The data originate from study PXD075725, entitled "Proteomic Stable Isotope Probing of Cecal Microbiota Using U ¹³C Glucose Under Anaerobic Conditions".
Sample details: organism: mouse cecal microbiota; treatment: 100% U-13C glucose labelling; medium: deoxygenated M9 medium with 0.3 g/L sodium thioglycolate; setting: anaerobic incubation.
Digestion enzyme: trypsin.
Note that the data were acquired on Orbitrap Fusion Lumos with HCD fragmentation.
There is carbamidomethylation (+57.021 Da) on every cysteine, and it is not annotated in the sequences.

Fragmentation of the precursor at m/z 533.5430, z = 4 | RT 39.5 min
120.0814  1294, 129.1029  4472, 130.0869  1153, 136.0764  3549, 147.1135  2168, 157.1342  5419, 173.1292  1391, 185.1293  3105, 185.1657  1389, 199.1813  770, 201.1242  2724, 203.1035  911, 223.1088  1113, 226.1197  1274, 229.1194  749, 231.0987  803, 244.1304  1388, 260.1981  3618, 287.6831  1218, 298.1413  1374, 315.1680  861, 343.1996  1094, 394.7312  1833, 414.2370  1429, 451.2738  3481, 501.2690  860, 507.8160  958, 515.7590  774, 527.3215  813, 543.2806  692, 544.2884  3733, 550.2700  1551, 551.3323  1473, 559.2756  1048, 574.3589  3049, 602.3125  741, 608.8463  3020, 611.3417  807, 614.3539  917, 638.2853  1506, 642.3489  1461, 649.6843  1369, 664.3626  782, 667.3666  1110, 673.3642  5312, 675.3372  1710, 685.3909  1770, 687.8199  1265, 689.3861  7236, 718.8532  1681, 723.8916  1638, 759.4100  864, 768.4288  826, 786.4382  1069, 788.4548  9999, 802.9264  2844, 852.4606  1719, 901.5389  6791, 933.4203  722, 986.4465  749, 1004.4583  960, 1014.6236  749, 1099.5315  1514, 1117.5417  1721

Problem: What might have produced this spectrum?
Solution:
  LADKVSATEDSIIVDGKEIK, 0.99

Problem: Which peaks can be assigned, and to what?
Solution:
147.11 y1
260.20 y2
574.36 y5
287.68 y5 2+
689.39 y6
788.45 y7
394.73 y7 2+
901.54 y8
451.27 y8 2+
1014.62 y9
507.82 y9 2+
551.33 y10 2+
608.85 y11 2+
673.36 y12 2+
723.89 y13 2+
759.41 y14 2+
802.93 y15 2+
852.46 y16 2+
611.34 y17 3+
649.68 y18 3+
185.13 b2
527.32 b5
614.35 b6
685.39 b7
343.20 b7 2+
786.44 b8
515.76 b10 2+
1117.54 b11
559.28 b11 2+
129.10 y1-H2O
130.09 y1-NH3
664.36 y12-H2O 2+
768.43 b8-H2O
1099.53 b11-H2O
550.27 b11-H2O 2+
157.13 a2
173.13 int. SI-CO
201.12 int. SI
203.10 int. TE-CO
231.10 int. TE
244.13 int. DK
315.17 int. ADK
414.24 int. ADKV

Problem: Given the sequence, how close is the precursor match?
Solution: Error in ppm: +0.4 (calculated m/z 533.5428).

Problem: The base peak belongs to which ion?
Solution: The ion at m/z 788.4548 is y7, corresponding to the last 7 residues (VDGKEIK), charge 1+.

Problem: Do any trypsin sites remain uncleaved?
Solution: 2, namely after K4 and K17.

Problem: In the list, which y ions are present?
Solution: y1, y2, y5, y6, y7, y8, y9, y10, y11, y12, y13, y14, y15, y16, y17 and y18.